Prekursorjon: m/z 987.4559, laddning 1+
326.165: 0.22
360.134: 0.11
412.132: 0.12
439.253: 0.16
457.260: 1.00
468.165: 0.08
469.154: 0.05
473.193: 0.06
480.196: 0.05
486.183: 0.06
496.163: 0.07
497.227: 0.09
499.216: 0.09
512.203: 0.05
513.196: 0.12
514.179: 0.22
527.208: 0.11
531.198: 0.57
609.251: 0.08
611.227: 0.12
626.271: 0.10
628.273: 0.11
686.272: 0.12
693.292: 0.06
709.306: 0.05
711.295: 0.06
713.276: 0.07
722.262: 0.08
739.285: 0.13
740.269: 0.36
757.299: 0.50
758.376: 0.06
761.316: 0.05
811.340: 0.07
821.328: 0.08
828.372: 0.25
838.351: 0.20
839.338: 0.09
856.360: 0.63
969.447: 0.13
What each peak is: 457.260 is y4+ | 360.134 is b3+ +TEE | 531.198 is b5+ +GN | 757.299 is b7+ +PE | 856.360 is b8+ +V | 439.253 is y4-H2O+ | 513.196 is b5-H2O+ | 514.179 is b5-NH3+ | 611.227 is b6-NH3+ | 739.285 is b7-H2O+ | 740.269 is b7-NH3+ | 838.351 is b8-H2O+ | 839.338 is b8-NH3+ | 828.372 is a8+ | 969.447 is precursor-H2O+ | 326.165 is internal PEV
Ranking:
* TEEGNPEVL [probable]
Modified residues: none
Formula: C41H66N10O18
Theoretical neutral mass: 986.4557 Da
Error: -7.1 ppm
Bonds covered: 4 of 8
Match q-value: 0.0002
Protein match: Son of sevenless homolog 1 (SOS1, Q07889)
Residues: 940-948
Measured neutral mass: 986.449 Da
Order not shown by the fragments: T1-E3, G4-N5, P6-E7

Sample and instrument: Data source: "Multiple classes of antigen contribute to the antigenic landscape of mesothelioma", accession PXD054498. Species: Homo sapiens. The peptides went into the measurement without being digested by a protease. The spectra were recorded on Bruker Daltonics timsTOF series.